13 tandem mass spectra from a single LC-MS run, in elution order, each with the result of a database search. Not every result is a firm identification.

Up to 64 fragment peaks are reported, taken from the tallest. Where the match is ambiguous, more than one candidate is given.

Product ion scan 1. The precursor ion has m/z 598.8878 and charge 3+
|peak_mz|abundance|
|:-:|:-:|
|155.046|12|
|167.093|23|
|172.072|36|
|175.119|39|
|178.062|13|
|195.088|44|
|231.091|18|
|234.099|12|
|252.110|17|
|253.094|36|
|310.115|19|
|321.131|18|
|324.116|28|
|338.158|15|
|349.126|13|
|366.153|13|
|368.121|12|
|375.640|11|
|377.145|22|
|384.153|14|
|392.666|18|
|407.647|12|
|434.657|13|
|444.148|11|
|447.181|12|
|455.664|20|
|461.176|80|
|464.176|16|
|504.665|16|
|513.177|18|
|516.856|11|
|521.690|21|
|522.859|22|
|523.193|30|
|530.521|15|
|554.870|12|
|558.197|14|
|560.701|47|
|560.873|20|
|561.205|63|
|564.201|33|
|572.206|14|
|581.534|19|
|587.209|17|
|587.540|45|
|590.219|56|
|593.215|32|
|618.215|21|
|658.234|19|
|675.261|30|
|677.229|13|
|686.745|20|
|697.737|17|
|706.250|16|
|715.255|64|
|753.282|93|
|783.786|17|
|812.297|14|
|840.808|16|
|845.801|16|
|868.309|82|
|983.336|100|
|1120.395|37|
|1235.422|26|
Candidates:
1. NGGHGHDHDDYEHC[+45.9877]R (90%)
Interpreted peaks: 155.05 b2-NH3, 167.09 internal-GH-CO, 172.07 b2, 175.12 y1, 195.09 internal-GH, 231.09 y3 2+, 252.11 internal-GGH, 253.09 internal-HD, 310.12 internal-GHD, 324.12 y2, 338.16 a4, 349.13 b4-NH3, 366.15 b4, 368.12 internal-DHD, 377.15 y5 2+, 434.66 y6 2+, 444.15 y3-NH3, 455.66 b9-NH3 2+, 461.18 y3, 464.18 b9 2+, 513.18 b10-NH3 2+, 521.69 b10 2+, 522.86 y12 3+, 523.19 y12 3+ isotope, 560.70 y8 2+, 560.87 y14 3+, 561.21 y8 2+ isotope, 572.21 y4-H2O, 590.22 y4, 593.22 precursor-NH3 3+, 618.22 y9 2+, 658.23 b7-NH3, 675.26 b7, 686.75 y10 2+, 706.25 y11-H2O 2+, 715.26 y11 2+, 753.28 y5, 783.79 y12 2+, 812.30 y13 2+, 840.81 y14 2+, 868.31 y6, 983.34 y7, 1120.40 y8, 1235.42 y9

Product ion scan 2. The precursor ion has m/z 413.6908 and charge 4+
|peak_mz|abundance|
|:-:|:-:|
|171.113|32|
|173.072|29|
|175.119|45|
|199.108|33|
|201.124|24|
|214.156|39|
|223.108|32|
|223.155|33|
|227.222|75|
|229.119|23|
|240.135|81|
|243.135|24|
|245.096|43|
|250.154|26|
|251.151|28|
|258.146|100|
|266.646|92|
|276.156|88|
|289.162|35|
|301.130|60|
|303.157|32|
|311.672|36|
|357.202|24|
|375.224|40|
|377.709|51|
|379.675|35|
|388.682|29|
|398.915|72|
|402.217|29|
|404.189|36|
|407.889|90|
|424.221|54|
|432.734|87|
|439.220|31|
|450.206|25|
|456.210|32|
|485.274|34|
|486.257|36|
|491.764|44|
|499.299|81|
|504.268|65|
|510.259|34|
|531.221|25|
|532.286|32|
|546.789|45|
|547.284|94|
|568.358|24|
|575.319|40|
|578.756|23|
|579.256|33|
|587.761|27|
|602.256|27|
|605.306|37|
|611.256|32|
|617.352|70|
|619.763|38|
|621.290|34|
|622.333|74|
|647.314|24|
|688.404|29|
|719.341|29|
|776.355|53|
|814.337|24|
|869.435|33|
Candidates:
1. DGIKPM(+15.99)W(+31.99)EDDRNK (35%)
Interpreted peaks: 199.11 b4-NH3 2+, 258.15 a3, 266.65 y4 2+, 379.68 y6-H2O 2+, 388.68 y6 2+, 456.21 y10 3+, 532.29 y4, 587.76 y9-CH4SO 2+, 611.26 y9-NH3 2+, 619.76 y9 2+, 647.31 y5, 776.36 y6

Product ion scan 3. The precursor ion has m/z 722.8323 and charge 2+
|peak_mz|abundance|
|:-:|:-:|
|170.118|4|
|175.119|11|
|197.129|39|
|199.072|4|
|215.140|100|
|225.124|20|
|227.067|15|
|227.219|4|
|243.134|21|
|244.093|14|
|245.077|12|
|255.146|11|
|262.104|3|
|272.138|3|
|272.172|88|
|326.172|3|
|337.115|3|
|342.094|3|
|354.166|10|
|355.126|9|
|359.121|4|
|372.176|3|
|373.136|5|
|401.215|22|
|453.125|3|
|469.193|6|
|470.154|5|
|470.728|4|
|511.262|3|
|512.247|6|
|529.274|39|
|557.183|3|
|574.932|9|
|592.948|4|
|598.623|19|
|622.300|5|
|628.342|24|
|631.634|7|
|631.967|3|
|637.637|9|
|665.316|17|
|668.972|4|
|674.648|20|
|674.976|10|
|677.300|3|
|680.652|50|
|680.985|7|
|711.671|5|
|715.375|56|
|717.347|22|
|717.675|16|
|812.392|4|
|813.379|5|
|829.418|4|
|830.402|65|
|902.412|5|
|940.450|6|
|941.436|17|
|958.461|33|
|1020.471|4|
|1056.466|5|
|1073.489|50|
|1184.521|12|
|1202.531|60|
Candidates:
1. EIEDQN(+0.98)SVQEPR (99%)
Formula: C58H93N17O26
Monoisotopic mass: 1443.6478 Da
Interpreted peaks: 175.12 y1, 215.14 a2, 225.12 b2-H2O, 227.07 internal-ED-H2O, 243.13 b2, 244.09 internal-DQ, 245.08 internal-ED, 255.15 y2-NH3, 272.17 y2, 354.17 b3-H2O, 355.13 internal-EDQ-H2O, 359.12 internal-DQN(+0.98), 372.18 b3, 373.14 internal-EDQ, 401.22 y3, 469.19 b4-H2O, 470.73 y8-H2O 2+, 511.26 y4-H2O, 512.25 y4-NH3, 529.27 y4, 628.34 y5, 715.38 y6, 812.39 y7-H2O, 813.38 y7-NH3, 830.40 y7, 940.45 y8-H2O, 941.44 y8-NH3, 958.46 y8, 1056.47 y9-NH3, 1073.49 y9, 1184.52 y10-H2O, 1202.53 y10

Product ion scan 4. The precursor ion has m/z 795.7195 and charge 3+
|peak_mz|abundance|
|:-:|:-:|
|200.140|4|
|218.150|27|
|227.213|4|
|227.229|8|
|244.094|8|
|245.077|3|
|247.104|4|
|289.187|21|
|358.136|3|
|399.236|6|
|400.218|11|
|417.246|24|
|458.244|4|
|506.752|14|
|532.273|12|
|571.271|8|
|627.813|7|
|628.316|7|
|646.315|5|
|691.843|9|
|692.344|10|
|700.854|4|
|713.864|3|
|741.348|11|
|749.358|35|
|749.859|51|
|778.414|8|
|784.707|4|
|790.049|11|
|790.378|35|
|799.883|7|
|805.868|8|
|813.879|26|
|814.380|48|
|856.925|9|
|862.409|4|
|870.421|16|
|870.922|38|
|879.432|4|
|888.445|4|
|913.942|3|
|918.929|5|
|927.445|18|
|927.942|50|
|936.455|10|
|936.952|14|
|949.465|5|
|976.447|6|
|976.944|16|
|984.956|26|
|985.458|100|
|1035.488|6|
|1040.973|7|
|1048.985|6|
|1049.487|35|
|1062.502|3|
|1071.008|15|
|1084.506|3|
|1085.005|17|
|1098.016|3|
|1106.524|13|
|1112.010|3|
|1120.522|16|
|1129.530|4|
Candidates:
1. RQAQQERDELQDEINN(+0.98)QAAK (98%)
Formula: C95H157N33O39
Monoisotopic mass: 2384.1316 Da
Interpreted peaks: 200.14 y2-H2O, 218.15 y2, 244.09 internal-QD, 245.08 internal-DE, 289.19 y3, 358.14 internal-NN(+0.98)Q, 399.24 y4-H2O, 400.22 y4-NH3, 417.25 y4, 506.75 b8 2+, 532.27 y5, 571.27 b9 2+, 627.81 b10 2+, 628.32 b10 2+ isotope, 646.32 y6, 691.84 b11 2+, 692.34 b11 2+ isotope, 749.36 b12 2+, 749.86 b12 2+ isotope, 790.05 precursor-NH3 3+, 813.88 b13 2+, 814.38 y14-NH3 2+, 870.42 b14 2+, 888.45 y8, 918.93 b15-NH3 2+, 927.45 b15 2+, 976.45 b16-NH3 2+, 984.96 b16 2+, 985.46 y9-H2O, 1048.99 b17 2+, 1084.51 b18 2+

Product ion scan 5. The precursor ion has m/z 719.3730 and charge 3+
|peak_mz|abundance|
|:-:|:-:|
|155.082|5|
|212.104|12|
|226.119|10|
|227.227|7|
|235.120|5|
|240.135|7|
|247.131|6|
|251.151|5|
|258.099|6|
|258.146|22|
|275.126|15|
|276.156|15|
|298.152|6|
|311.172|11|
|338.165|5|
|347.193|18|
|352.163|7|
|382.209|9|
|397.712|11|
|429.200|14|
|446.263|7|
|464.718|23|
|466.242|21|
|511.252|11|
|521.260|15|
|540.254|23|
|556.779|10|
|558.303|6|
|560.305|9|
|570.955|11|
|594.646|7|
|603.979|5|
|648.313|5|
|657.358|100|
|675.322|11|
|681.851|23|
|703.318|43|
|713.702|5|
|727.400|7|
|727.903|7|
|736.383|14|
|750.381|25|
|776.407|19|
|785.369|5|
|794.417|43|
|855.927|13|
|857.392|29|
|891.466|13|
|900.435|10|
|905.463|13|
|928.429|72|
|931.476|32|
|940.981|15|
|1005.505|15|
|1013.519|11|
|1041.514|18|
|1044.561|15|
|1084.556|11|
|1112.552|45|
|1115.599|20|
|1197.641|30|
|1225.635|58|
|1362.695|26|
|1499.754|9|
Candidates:
1. (+26.02)-RDQNYPGAIAIHHPNVAEK (75%)
Interpreted peaks: 155.08 internal-PG, 212.10 internal-PN, 226.12 internal-PGA, 235.12 internal-HP, 247.13 internal-HH-CO, 251.15 internal-IH, 258.15 y2-H2O, 275.13 internal-HH, 276.16 y2, 298.15 b2, 311.17 internal-PNV, 347.19 y3, 352.16 b5 2+, 382.21 internal-PNVA, 397.71 y7 2+, 429.20 b7 2+, 446.26 y4, 464.72 b8 2+, 466.24 y8 2+, 511.25 internal-PNVAE, 521.26 b9 2+, 540.25 b4, 556.78 b10 2+, 558.30 y10 2+, 560.31 y5, 657.36 y6, 675.32 a5, 681.85 b12 2+, 703.32 b5, 713.70 precursor-NH3 3+, 727.40 y14 2+, 727.90 y14 2+ isotope, 750.38 b13 2+, 776.41 y7-H2O, 794.42 y7, 855.93 b15 2+, 857.39 b7, 900.44 a8, 905.46 b16 2+, 928.43 b8, 931.48 y8, 940.98 b17 2+, 1005.51 b18 2+, 1013.52 a9, 1041.51 b9, 1044.56 y9, 1084.56 a10, 1112.55 b10, 1115.60 y10, 1197.64 a11, 1225.64 b11, 1362.70 b12, 1499.75 b13

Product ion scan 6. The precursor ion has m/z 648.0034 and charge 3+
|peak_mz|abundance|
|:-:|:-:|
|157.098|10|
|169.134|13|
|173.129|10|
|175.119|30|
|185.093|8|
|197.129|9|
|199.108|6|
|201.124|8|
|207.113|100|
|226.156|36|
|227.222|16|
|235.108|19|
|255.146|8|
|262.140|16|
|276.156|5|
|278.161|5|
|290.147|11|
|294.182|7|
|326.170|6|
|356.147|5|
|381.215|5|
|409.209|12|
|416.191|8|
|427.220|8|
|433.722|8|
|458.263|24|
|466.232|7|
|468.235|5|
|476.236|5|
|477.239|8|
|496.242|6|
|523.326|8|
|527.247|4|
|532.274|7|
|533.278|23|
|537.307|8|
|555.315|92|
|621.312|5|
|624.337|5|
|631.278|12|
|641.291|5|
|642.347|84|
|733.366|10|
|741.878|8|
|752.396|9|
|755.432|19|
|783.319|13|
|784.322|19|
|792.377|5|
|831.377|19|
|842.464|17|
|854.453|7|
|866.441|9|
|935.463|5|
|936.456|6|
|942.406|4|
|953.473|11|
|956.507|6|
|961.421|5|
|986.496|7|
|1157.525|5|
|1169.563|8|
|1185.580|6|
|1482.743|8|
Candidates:
1. AYPKPTVN(+0.98)NNSISPPVDK (55%)
2. AYPKPTVNN(+0.98)NSISPPVDK (45%)
The site of the modification is ambiguous.
Interpreted peaks (top candidate): 157.10 internal-SP-CO, 169.13 internal-PV-CO, 173.13 internal-TV-CO, 185.09 internal-SP, 197.13 internal-PV, 199.11 internal-PT, 201.12 internal-TV, 207.11 a2, 226.16 internal-PK, 235.11 b2, 262.14 y2, 278.16 y5 2+, 294.18 internal-PPV, 381.22 internal-SPPV, 409.21 internal-PPVD, 458.26 y4, 523.33 internal-PKPTV, 527.25 internal-PTVN(+0.98)N, 537.31 y5-H2O, 555.32 y5, 624.34 y6-H2O, 641.29 internal-PTVN(+0.98)NN, 642.35 y6, 733.37 y14-NH3 2+, 741.88 y14 2+, 755.43 y7, 842.46 y8, 854.45 y16 2+, 956.51 y9, 986.50 b9, 1169.56 b11-H2O, 1185.58 y11, 1482.74 y14

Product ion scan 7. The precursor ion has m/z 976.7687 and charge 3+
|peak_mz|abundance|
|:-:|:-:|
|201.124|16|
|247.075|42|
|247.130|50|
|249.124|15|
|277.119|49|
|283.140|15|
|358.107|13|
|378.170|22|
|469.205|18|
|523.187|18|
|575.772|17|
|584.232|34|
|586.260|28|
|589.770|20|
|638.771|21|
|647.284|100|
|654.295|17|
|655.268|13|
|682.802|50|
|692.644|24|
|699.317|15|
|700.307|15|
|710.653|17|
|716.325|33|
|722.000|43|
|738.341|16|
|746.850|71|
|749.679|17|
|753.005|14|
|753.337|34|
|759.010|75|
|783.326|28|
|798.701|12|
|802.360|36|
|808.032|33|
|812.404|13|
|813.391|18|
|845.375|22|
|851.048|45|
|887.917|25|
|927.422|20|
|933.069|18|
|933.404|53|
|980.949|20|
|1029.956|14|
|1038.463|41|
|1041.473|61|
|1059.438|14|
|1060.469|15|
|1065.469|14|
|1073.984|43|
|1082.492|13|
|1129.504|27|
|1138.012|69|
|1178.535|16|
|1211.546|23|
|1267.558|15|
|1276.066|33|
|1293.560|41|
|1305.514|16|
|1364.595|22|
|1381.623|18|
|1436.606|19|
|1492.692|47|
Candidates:
1. RNEAN(+0.98)NINNHDAKPGQGEDAQFEMDI (45%)
2. RN(+0.98)EANNINNHDAKPGQGEDAQFEMDI (45%)
3. RNEANNIN(+0.98)NHDAKPGQGEDAQFEMDI (5%)
The site of the modification is ambiguous.
Interpreted peaks (top candidate): 247.08 internal-MD, 247.13 y2, 249.12 internal-FE-CO, 277.12 internal-FE, 283.14 internal-PGQ, 378.17 y3, 469.21 internal-PGQGE, 523.19 internal-FEMD, 584.23 internal-PGQGED, 586.26 b5, 589.77 b10 2+, 638.77 b11-NH3 2+, 647.28 b11 2+, 682.80 b12 2+, 700.31 b6, 738.34 b13-NH3 2+, 746.85 b13 2+, 813.39 b7, 887.92 b16 2+, 927.42 b8, 980.95 b18 2+, 1029.96 b19-NH3 2+, 1038.46 b19 2+, 1041.47 b9, 1065.47 b20-NH3 2+, 1073.98 b20 2+, 1129.50 b21-NH3 2+, 1138.01 b21 2+, 1178.54 b10, 1211.55 b22 2+, 1267.56 b23-NH3 2+, 1276.07 b23 2+, 1293.56 b11, 1364.60 b12, 1436.61 y13, 1492.69 b13

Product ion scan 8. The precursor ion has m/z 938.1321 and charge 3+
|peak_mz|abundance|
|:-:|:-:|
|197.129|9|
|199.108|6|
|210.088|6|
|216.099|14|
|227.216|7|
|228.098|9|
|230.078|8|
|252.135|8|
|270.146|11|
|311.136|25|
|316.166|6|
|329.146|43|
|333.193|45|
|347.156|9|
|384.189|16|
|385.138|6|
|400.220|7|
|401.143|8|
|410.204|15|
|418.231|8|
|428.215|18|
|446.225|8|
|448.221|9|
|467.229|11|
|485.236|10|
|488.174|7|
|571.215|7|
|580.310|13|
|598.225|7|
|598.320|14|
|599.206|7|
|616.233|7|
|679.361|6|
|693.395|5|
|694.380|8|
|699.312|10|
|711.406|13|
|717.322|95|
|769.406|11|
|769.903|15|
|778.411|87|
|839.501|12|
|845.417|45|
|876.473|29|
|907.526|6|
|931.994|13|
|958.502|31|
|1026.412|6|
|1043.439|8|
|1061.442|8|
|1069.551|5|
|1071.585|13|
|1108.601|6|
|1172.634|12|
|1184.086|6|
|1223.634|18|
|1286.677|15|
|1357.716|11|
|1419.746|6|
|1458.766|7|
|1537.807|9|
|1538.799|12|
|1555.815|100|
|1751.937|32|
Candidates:
1. ASSTVNN(+0.98)GNSQPVPTANTIIKPGDDWK (85%)
2. ASSTVN(+0.98)NGNSQPVPTANTIIKPGDDWK (10%)
The site of the modification is ambiguous.
Formula: C120H190N34O44
Monoisotopic mass: 2811.3675 Da
Interpreted peaks (top candidate): 197.13 internal-PV, 199.11 internal-PT, 216.10 y3-NH3 2+, 228.10 b3-H2O, 230.08 internal-NN(+0.98), 252.14 internal-PTA-H2O, 270.15 internal-PTA, 316.17 y2-NH3, 329.15 b4-H2O, 333.19 y2, 347.16 b4, 384.19 internal-PTAN, 385.14 internal-PGDD, 400.22 internal-ANTI, 401.14 internal-NN(+0.98)GN, 418.23 a5, 428.22 b5-H2O, 446.23 b5, 448.22 y3, 485.24 internal-PTANT, 571.22 internal-PGDDW, 580.31 internal-PVPTAN, 598.32 internal-PTANTI, 679.36 y12 2+, 699.31 y6-H2O, 717.32 y6, 769.41 y14-H2O 2+, 769.90 y14-NH3 2+, 778.41 y14 2+, 845.42 y7, 876.47 y16 2+, 931.99 y17-NH3 2+, 958.50 y8, 1043.44 b11-H2O, 1069.55 y20 2+, 1071.59 y9, 1172.63 y10, 1184.09 y22 2+, 1286.68 y11, 1357.72 y12, 1458.77 y13, 1537.81 y14-H2O, 1538.80 y14-NH3, 1555.82 y14, 1751.94 y16

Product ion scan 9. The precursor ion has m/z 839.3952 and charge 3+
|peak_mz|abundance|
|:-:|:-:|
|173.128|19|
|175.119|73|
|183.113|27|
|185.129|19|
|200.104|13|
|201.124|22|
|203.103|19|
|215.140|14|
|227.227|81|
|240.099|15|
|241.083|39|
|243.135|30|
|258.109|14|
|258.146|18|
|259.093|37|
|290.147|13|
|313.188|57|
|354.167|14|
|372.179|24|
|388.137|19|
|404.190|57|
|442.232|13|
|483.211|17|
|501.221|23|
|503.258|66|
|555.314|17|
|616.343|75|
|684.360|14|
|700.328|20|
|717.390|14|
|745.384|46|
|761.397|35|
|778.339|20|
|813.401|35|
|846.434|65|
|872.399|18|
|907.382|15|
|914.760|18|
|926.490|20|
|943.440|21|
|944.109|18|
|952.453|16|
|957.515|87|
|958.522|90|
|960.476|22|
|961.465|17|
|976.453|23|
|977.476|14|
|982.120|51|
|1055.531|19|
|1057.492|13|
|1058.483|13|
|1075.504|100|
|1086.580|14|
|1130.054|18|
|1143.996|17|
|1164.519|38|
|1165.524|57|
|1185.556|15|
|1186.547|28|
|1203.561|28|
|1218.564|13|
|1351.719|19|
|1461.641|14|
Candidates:
1. IAQLEEELEEEQN(+0.98)NTELVNDR (60%)
2. IAQLEEELEEEQNN(+0.98)TELVNDR (40%)
The site of the modification is ambiguous.
Interpreted peaks (top candidate): 175.12 y1, 185.13 b2, 200.10 internal-AQ, 215.14 internal-LE-CO, 240.10 internal-EQ-H2O, 241.08 internal-EE-H2O, 243.14 internal-LE, 258.11 internal-EQ, 259.09 internal-EE, 290.15 y2, 313.19 b3, 354.17 internal-LEE-H2O, 372.18 internal-LEE, 388.14 internal-EEE, 404.19 y3, 442.23 internal-AQLE, 501.22 internal-LEEE, 503.26 y4, 555.31 b5, 616.34 y5, 684.36 b6, 745.38 y6, 813.40 b7, 846.43 y7, 926.49 b8, 960.48 y8, 1055.53 b9, 1057.49 y9-H2O, 1058.48 y9-NH3, 1075.50 y9, 1185.56 y10-H2O, 1186.55 y10-NH3, 1203.56 y10, 1461.64 y12

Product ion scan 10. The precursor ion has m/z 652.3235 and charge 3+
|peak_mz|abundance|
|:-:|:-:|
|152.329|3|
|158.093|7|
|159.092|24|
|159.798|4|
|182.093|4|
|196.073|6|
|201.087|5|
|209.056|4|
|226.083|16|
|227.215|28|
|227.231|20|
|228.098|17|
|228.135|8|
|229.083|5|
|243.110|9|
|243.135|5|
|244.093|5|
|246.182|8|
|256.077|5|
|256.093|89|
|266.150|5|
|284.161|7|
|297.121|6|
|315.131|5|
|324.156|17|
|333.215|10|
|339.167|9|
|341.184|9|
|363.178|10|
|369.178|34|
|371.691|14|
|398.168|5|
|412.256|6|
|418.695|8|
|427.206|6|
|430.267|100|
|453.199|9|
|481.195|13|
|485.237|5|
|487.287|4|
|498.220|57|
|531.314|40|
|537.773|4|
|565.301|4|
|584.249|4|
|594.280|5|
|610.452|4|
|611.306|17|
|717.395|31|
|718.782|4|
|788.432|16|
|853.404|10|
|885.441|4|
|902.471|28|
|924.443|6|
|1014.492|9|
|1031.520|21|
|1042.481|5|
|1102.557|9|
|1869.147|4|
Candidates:
1. (+26.02)-DNIELNQAENAWTPSVK (85%)
Monoisotopic mass: 1953.9432 Da
Interpreted peaks: 159.09 immonium W, 201.09 internal-AE, 226.08 internal-EN-H2O, 228.10 a2, 228.14 internal-NI, 243.11 internal-NQ, 243.14 internal-IE, 244.09 internal-EN, 246.18 y2, 256.09 b2, 266.15 internal-PSV-H2O, 284.16 internal-PSV, 297.12 internal-AEN-H2O, 315.13 internal-AEN, 333.22 y3, 341.18 a3, 369.18 b3, 412.26 y4-H2O, 430.27 y4, 481.20 b4-NH3, 485.24 internal-ELNQ, 498.22 b4, 531.31 y5, 594.28 b5-NH3, 611.31 b5, 717.40 y6, 788.43 y7, 853.40 b7, 885.44 y8-NH3, 902.47 y8, 924.44 b8, 1014.49 y9-NH3, 1031.52 y9, 1102.56 y10

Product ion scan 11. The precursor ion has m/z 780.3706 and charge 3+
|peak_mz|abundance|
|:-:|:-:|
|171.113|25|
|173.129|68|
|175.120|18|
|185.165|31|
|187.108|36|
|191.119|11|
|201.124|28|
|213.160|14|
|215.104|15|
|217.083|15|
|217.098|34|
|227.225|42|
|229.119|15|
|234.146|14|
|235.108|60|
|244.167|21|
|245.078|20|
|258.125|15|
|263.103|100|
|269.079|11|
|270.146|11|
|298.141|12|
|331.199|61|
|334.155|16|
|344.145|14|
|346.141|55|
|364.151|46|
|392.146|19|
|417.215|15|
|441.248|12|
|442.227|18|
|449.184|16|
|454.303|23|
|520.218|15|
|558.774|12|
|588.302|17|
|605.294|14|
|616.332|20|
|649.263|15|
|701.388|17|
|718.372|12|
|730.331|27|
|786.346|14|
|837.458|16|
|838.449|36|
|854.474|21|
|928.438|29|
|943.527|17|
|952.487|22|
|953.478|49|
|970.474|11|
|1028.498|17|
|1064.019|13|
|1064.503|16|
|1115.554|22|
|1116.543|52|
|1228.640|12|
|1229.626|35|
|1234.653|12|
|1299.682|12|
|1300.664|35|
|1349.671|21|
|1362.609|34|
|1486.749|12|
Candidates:
1. FDTVEDFWALYNHIQ(+0.98)QPSK (90%)
2. FDTVEDFWALYNHIQQ(+0.98)PSK (5%)
The site of the modification is ambiguous.
Formula: C109H151N25O33
Monoisotopic mass: 2338.0906 Da
Interpreted peaks (top candidate): 234.15 y2, 235.11 a2, 263.10 b2, 331.20 y3, 344.15 internal-VED, 346.14 b3-H2O, 364.15 b3, 392.15 internal-EDF, 441.25 y4-H2O, 442.23 y4-NH3, 449.18 internal-DFW, 520.22 internal-DFWA, 588.30 y5, 701.39 y6, 838.45 y7, 952.49 y8, 1115.55 y9, 1228.64 y10, 1299.68 y11

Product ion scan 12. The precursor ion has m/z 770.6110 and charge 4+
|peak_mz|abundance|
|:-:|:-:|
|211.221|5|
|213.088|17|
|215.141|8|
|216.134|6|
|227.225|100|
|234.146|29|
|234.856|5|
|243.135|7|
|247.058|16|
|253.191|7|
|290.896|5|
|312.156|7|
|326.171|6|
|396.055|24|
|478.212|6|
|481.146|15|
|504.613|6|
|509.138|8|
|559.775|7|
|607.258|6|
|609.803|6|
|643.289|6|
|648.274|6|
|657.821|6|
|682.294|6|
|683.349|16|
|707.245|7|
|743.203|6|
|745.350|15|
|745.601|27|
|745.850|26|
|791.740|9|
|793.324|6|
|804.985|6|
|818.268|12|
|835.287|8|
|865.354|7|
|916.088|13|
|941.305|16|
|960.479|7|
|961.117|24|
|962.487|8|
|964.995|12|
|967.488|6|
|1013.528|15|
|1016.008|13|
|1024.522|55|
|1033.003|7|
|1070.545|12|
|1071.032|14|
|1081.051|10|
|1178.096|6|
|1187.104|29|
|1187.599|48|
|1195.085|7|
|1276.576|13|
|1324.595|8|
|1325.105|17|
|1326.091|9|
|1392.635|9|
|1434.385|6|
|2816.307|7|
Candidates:
1. TPPC(+45.99)C(+45.99)LPDIPGVTRPSLQIIEQEEDSK, carrying a sodium ion in place of a proton (+21.982 Da) at an undetermined site (40%)
Interpreted peaks: 216.13 y2-H2O, 234.15 y2, 396.06 internal-PC[+45.9877]C[+45.9877], 478.21 y4, 509.14 internal-PC[+45.9877]C[+45.9877]L, 607.26 y5, 609.80 y10 2+, 657.82 y11-NH3 2+, 707.25 b6, 743.20 internal-PC[+45.9877]C[+45.9877]LPD[+21.9819], 745.35 y26 4+, 745.60 y26 4+ isotope, 745.85 y26 4+ 2nd isotope, 791.74 y21 3+, 941.31 b8, 961.12 y25 3+, 965.00 y17 2+, 1013.53 y18 2+, 1178.10 y21-H2O 2+, 1187.10 y21 2+, 1187.60 y21 2+ isotope, 1392.64 y24 2+

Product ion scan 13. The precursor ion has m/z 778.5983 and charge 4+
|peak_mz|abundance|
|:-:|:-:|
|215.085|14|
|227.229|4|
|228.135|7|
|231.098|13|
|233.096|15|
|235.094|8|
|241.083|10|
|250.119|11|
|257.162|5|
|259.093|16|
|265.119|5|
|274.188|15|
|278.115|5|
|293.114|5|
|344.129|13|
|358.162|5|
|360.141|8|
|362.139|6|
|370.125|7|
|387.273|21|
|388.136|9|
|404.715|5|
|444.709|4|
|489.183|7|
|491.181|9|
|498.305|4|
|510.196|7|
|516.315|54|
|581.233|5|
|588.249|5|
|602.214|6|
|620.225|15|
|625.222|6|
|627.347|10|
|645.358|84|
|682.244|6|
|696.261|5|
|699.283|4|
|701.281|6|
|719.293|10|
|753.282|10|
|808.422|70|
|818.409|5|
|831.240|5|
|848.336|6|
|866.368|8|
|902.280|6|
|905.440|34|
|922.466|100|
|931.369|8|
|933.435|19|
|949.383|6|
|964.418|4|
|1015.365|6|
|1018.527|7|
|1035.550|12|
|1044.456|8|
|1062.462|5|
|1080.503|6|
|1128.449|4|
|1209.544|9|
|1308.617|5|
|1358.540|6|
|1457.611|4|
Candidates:
1. MTEEEVETLLAGHEDAN[+0.9840]GC[+45.9877]INYEELVR (75%)
Interpreted peaks: 215.09 b2-H2O, 228.14 internal-IN, 231.10 internal-TE, 233.10 b2, 241.08 internal-EE-H2O, 250.12 internal-NY-CO, 257.16 y2-NH3, 259.09 internal-EE, 265.12 internal-YE-CO, 274.19 y2, 278.12 internal-NY, 293.11 internal-YE, 344.13 b3-H2O, 358.16 internal-EEV, 360.14 internal-TEE, 362.14 b3, 370.13 internal-EEE-H2O, 387.27 y3, 388.14 internal-EEE, 404.72 y6 2+, 489.18 internal-TEEE, 491.18 b4, 498.31 y4-H2O, 516.32 y4, 602.21 b5-H2O, 620.23 b5, 627.35 y5-H2O, 645.36 y5, 701.28 b6-H2O, 719.29 b6, 808.42 y6, 848.34 b7, 905.44 y7-NH3, 922.47 y7, 931.37 b8-H2O, 949.38 b8, 964.42 b18 2+, 1018.53 y8-NH3, 1035.55 y8, 1044.46 b9-H2O, 1062.46 b9

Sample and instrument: The sample derives from Danio rerio. Anti-GFP agarose immunoprecipitation from oocyte or embryo lysates, on-bead tryptic digestion; nanoLC (PepMap C18, 120 min gradient) on Orbitrap Exploris 480 or Orbitrap Eclipse with FAIMS, data-dependent acquisition. The protease used was trypsin. Peptides were fragmented with HCD.